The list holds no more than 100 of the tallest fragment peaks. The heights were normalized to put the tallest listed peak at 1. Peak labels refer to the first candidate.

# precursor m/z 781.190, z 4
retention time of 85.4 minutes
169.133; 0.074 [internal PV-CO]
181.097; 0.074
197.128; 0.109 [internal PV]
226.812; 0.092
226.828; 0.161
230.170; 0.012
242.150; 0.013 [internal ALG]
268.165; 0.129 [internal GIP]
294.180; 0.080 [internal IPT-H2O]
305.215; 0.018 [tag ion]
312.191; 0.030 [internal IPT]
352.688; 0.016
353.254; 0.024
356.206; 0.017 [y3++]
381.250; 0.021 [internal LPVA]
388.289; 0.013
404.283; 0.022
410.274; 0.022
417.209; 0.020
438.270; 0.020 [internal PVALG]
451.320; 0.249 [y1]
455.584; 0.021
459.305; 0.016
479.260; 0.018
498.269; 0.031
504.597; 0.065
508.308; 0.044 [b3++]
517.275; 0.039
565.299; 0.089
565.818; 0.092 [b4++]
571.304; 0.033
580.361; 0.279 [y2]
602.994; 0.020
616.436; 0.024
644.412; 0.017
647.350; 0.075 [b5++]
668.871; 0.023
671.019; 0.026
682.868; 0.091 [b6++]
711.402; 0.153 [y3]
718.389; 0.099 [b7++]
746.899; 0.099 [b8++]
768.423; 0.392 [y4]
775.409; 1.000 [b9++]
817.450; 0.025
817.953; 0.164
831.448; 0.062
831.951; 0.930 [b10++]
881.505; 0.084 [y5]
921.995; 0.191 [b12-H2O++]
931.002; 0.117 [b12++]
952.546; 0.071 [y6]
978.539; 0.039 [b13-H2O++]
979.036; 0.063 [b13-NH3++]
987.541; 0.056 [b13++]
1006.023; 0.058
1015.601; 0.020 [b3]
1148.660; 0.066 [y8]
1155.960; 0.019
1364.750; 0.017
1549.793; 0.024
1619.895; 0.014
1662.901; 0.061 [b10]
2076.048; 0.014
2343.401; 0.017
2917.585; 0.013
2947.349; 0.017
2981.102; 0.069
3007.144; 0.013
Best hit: [TMTpro]-YK[TMTpro]DDYAAGGIPTLPVALGMEK[TMTpro]
Reliability: very high, 99%
Other possibilities: n/a
Modified residues: a TMTpro tag on the N-terminus, a TMTpro tag on K2 and a TMTpro tag on K21 | Molecular formula: C124[13C]21H232N26[15N]6O40S | Theoretical neutral mass: 3120.7351 Da | Share of listed intensity explained: 77% | Bond coverage: 16 of 20 | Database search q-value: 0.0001 | Observed mass: 3120.731 Da | Order taken from the database: Y1-D3, P11-T12, P14-V15

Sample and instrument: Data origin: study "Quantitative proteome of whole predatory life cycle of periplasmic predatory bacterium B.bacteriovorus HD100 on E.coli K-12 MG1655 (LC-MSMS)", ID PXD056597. Species: Bdellovibrio bacteriovorus HD100. Proteins were digested with trypsin. The instrument in this experiment was Orbitrap Fusion Lumos.